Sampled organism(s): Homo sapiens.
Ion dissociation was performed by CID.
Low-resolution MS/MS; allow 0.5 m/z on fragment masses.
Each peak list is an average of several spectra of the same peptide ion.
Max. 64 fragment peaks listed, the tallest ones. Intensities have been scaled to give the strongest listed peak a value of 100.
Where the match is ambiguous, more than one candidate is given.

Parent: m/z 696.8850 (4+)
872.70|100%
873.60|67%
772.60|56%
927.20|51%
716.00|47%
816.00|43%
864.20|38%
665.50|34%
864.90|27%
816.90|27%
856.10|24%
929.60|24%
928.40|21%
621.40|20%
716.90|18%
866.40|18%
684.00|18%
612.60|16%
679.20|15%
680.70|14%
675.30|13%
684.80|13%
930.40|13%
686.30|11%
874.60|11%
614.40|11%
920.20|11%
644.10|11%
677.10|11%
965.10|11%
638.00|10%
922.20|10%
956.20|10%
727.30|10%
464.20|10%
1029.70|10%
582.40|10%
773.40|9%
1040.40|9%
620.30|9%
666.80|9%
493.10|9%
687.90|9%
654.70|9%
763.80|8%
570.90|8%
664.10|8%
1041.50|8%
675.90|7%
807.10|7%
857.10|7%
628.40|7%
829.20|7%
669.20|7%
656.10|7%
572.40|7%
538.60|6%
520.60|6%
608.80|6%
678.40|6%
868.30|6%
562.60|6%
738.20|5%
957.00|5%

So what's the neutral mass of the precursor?
It comes to 2783.511 Da, via (m/z − 1.00728) × 4.

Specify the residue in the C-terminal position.
It is lysine (K).

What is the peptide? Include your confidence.
AVEKLSVEALNSLTGEFKGKYYPLK
Estimated probability: 0.99

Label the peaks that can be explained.
572.40: y9++; 621.40: b12++; 628.40: b6; 665.50: y11++ or y5-H2O; 716.00: y12++; 727.30: b7; 772.60: y13++; 816.00: y14++; 868.30: y7; 929.60: y16++; 965.10: y17++; 1029.70: y18++; 1040.40: b10; 1041.50: b10 M+1